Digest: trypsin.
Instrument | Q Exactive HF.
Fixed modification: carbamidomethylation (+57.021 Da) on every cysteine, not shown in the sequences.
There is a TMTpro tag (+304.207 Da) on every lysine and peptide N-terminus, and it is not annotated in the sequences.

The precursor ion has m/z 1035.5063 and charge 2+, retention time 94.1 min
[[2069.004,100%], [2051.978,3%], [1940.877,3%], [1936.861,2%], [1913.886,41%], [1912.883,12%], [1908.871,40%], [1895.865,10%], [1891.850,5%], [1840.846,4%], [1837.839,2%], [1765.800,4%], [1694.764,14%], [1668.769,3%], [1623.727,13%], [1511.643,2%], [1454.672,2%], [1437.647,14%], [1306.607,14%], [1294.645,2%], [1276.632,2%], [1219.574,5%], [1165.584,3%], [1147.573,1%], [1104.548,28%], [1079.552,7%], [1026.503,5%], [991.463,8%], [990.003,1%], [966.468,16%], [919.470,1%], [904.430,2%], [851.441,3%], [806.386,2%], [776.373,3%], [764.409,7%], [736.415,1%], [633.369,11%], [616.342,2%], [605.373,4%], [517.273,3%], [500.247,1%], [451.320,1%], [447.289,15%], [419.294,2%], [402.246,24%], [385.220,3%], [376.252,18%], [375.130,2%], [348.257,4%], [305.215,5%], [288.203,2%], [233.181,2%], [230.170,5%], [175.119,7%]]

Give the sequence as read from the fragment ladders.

The precursor ion (m/z 1035.5063, charge 2+) has a neutral mass of 2068.998 Da.

Start at 19.018 (water plus a proton) and follow the y series from the C-terminus:
y1 175.119: +156.101 = R
y2 288.203: +113.084 = L/I
y3 402.246: +114.043 = N
y4 517.273: +115.027 = D
y5 616.342: +99.069 = V
y6 776.373: +160.031 = C(+57.02)
y7 904.430: +128.057 = Q
y8 991.463: +87.033 = S
y9 1104.548: +113.085 = L/I
y10 1219.574: +115.026 = D
y11 1306.607: +87.033 = S
y12 1437.647: +131.040 = M
y13 1623.727: +186.080 = W
y14 1694.764: +71.037 = A
Last y -> MH+ (whole peptide): 375.24 = A with the terminal +304.21

We read the b series from the N-terminus, starting from a proton (1.007):
b1 376.252: +375.245 = A with the terminal +304.21
b2 447.289: +71.037 = A
b3 633.369: +186.080 = W
b4 764.409: +131.040 = M
b5 851.441: +87.032 = S
b6 966.468: +115.027 = D
b7 1079.552: +113.084 = L/I
b9 1294.645: +215.093 = a gap, perhaps N + T, or Q + S
b10 1454.672: +160.027 = C(+57.02)
b12 1668.769: +214.097 = a gap, perhaps D + V
Gap between the last b ion and the whole peptide (MH+, less water): 383.23 = a gap of unknown composition

The peptide assignment is AAWMSDISQCVDNIR, for which the calculated mass is 2068.999 Da. The masses do not tell L from I, so that choice is not read from the ladders.

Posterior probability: 0.99
Labelled peaks: 175.12 = y1, 288.20 = y2, 305.22 = cleaved tag, 348.26 = a1, 375.13 = int CVD, 376.25 = b1, 385.22 = y3-NH3, 402.25 = y3, 419.29 = a2, 447.29 = b2, 500.25 = y4-NH3, 517.27 = y4, 605.37 = a3, 616.34 = y5, 633.37 = b3, 736.42 = a4, 764.41 = b4, 776.37 = y6, 851.44 = b5, 904.43 = y7, 966.47 = b6, 991.46 = y8, 1026.50 = precursor-H2O++, 1079.55 = b7, 1104.55 = y9, 1219.57 = y10, 1276.63 = b9-H2O, 1294.65 = b9, 1306.61 = y11, 1437.65 = y12, 1454.67 = b10, 1623.73 = y13, 1668.77 = b12, 1694.76 = y14, 1765.80 = b13-NH3